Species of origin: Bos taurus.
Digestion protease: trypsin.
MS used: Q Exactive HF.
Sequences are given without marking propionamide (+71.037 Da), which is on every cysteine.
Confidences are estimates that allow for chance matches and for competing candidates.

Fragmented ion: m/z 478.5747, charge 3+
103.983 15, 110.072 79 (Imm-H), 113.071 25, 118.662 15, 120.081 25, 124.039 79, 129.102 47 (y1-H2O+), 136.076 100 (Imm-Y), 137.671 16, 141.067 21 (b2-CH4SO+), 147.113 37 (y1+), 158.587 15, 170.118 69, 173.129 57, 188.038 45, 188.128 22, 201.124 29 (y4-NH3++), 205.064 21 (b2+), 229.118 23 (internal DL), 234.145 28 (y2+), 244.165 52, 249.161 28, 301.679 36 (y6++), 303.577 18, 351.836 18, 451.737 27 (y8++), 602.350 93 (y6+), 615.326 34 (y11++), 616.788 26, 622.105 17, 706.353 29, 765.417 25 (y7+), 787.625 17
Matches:
- GM[Oxidation]DLVHYPSLASK, 0.99
Modifications: oxidation on M2
Formula: C63H100N16O20S
Theoretical neutral mass: 1432.7021 Da
Matched intensity: 50%
Bond coverage: 6 of 12
Organism: Bos taurus
Neutral mass: 1432.702 Da
Residues whose order the peaks leave open: G1-M2, D3-V5, P8-A11